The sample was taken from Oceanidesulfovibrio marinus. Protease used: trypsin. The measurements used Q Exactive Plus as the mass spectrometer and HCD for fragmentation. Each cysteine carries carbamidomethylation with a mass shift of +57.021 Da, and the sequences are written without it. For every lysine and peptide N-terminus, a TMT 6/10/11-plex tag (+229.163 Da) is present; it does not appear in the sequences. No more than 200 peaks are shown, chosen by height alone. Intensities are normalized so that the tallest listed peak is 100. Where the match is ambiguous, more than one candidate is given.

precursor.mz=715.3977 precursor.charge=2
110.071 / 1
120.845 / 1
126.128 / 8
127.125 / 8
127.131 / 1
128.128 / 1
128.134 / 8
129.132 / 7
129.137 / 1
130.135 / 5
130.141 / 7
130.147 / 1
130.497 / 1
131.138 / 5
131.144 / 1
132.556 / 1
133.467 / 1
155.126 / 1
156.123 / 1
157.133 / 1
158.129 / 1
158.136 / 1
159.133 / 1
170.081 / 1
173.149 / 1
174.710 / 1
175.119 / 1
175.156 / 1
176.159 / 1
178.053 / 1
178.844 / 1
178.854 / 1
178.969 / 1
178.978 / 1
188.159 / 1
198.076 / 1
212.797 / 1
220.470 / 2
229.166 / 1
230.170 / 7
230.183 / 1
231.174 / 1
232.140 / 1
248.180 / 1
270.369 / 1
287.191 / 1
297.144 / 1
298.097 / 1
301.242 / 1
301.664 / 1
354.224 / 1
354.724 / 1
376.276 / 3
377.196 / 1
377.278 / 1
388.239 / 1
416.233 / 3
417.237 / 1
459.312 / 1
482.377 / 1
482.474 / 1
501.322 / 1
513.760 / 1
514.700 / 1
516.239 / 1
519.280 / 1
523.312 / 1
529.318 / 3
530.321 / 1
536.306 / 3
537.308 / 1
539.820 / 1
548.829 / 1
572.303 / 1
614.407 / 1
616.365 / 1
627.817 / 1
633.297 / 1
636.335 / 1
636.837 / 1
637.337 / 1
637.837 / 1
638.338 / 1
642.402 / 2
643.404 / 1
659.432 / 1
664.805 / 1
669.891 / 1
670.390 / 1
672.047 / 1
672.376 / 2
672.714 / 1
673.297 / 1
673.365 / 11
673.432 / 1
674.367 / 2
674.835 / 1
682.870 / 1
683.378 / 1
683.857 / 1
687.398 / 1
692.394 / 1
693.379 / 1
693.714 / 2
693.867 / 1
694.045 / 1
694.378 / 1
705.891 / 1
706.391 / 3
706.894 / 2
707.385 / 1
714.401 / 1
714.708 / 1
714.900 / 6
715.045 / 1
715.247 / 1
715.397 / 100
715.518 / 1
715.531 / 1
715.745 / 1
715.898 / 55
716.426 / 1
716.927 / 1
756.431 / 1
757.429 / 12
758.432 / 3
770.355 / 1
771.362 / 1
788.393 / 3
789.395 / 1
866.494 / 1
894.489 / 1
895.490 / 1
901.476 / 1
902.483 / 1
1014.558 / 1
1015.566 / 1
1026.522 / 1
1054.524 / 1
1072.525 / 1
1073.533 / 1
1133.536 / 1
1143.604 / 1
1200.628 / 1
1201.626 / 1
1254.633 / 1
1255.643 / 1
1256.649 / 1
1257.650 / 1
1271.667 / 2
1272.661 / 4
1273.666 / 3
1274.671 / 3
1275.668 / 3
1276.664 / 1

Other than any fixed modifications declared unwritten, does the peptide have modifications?
Nope.

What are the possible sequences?
GELIDHCK (near certain)

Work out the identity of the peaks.
m/z 376.276: y1
m/z 536.306: y2
m/z 673.365: y3
m/z 788.393: y4
m/z 901.476: y5
m/z 1014.558: y6
m/z 1143.604: y7
m/z 572.303: y7++
m/z 287.191: b1
m/z 416.233: b2
m/z 529.318: b3
m/z 642.402: b4
m/z 757.429: b5
m/z 894.489: b6
m/z 1054.524: b7
m/z 519.280: y2-NH3
m/z 388.239: a2
m/z 501.322: a3
m/z 614.407: a4
m/z 866.494: a6
m/z 1026.522: a7
m/z 706.391: precursor-H2O++
m/z 715.397: precursor++
m/z 298.097: internal HC
m/z 110.071: H immonium
m/z 230.170: whole tag
m/z 126.128: tag reporter
m/z 127.125: tag reporter
m/z 127.131: tag reporter
m/z 128.128: tag reporter
m/z 128.134: tag reporter
m/z 129.132: tag reporter
m/z 129.137: tag reporter
m/z 130.135: tag reporter
m/z 130.141: tag reporter
m/z 130.147: tag reporter
m/z 131.138: tag reporter
m/z 131.144: tag reporter
m/z 231.174: whole tag isotope
m/z 377.278: y1 isotope
m/z 417.237: b2 isotope
m/z 530.321: b3 isotope
m/z 537.308: y2 isotope
m/z 643.404: b4 isotope
m/z 674.367: y3 isotope
m/z 706.894: precursor-H2O++ isotope
m/z 758.432: b5 isotope
m/z 789.395: y4 isotope
m/z 895.490: b6 isotope
m/z 902.483: y5 isotope
m/z 1015.566: y6 isotope

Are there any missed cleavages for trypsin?
Missed sites: 0.

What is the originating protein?
Purine nucleoside phosphorylase (E8L03_03545, A0ABX6NBT3), residues 140 to 147.

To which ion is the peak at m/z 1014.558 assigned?
The peak at m/z 1014.558 is y6: the last 6 residues (LIDHCK), charge 1+.